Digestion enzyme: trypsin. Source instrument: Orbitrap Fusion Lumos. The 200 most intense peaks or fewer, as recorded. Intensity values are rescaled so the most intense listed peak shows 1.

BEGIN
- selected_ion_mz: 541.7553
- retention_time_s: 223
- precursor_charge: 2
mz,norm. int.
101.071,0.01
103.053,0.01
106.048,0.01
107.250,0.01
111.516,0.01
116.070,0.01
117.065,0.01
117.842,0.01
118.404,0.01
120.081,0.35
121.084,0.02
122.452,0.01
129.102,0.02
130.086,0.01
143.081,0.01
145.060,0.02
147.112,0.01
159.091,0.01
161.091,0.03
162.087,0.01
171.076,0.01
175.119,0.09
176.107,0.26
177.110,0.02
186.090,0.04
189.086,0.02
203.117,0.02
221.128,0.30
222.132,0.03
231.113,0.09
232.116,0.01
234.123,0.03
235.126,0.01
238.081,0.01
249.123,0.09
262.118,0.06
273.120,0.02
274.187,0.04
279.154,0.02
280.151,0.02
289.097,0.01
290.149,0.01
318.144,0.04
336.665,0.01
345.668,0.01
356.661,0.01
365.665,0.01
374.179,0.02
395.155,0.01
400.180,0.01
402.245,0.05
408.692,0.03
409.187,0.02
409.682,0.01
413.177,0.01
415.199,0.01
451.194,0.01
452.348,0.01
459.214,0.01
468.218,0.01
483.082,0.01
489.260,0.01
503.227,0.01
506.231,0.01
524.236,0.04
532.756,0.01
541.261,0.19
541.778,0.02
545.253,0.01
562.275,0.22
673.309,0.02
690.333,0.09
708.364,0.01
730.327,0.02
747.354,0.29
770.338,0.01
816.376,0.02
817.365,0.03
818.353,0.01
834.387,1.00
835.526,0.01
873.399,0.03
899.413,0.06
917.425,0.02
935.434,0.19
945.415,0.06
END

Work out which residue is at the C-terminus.
That is arginine (R).

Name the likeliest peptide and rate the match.
FTSGQC(cam)QVR
Match probability: 0.99

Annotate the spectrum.
834.387,y7
120.081,immonium F
221.128,a2
747.354,y6
562.275,y4
935.434,y8
690.333,y5
249.123,b2
231.113,b2-18
175.119,y1
402.245,y3
274.187,y2
318.144,b3-18
817.365,y7-17
408.692,y7-18(2+)
222.132,a2+i
161.091,int. TS-28
189.086,int. TS
374.179,y6(2+)
409.187,y7-17(2+)
673.309,y5-17
121.084,immonium F+i
273.120,int. SGQ
816.376,y7-18
917.425,y8-18
730.327,y6-17
145.060,int. SG
545.253,y4-17
171.076,int. TS-18
101.071,immonium Q
289.097,int. QC(cam)
365.665,y6-17(2+)
468.218,y8(2+)
345.668,y5(2+)
459.214,y8-18(2+)
503.227,b5-18
232.116,b2-18+i
117.065,int. SG-28

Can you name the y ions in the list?
y1, y2, y3, y4, y5, y6, y7 and y8.

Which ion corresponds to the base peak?
The ion at m/z 834.387 is y7, corresponding to the last 7 residues (SGQCQVR), charge 1+.

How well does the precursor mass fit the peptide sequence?
Calculation gives m/z 541.7560, hence an error of -1.3 ppm.

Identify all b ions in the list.
b2.